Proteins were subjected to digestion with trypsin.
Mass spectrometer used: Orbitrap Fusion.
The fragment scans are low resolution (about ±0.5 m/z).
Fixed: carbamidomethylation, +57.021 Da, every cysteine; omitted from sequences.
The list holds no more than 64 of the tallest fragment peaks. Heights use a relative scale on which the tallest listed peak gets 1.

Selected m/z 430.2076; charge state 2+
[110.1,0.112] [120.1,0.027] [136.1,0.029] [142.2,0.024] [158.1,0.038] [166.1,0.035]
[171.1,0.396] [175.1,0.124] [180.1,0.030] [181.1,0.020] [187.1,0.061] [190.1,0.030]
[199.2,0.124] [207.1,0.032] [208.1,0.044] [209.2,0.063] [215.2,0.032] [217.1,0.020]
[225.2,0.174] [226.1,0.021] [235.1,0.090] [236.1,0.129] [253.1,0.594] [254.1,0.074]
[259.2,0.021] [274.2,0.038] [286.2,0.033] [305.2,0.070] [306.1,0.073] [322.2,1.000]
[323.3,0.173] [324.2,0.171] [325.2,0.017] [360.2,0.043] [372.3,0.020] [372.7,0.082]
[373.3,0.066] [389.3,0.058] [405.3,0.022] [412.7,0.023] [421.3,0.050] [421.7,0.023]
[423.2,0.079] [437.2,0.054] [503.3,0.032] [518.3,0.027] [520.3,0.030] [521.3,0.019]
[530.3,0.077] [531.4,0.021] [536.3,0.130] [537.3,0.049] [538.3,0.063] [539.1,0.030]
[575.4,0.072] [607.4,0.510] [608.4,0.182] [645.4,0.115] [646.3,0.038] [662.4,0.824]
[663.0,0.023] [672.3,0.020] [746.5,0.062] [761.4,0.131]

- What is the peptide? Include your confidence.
  DHAVDFR [0.99]

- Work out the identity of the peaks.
  110.1 imm(H); 120.1 imm(F); 158.1 y1-NH3; 175.1 y1; 225.2 a2; 235.1 b2-H2O; 236.1 b2-NH3; 253.1 b2; 305.2 y2-NH3; 306.1 b3-H2O; 322.2 y2; 324.2 b3; 372.7 y6++; 405.3 b4-H2O; 423.2 b4; 437.2 y3; 518.3 y4-H2O; 520.3 b5-H2O; 536.3 y4; 537.3 y4 iso1; 538.3 b5; 539.1 b5 iso1; 607.4 y5; 608.4 y5 iso1

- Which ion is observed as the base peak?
  m/z 322.2 = y2; the last 2 residues (FR), charge 1+.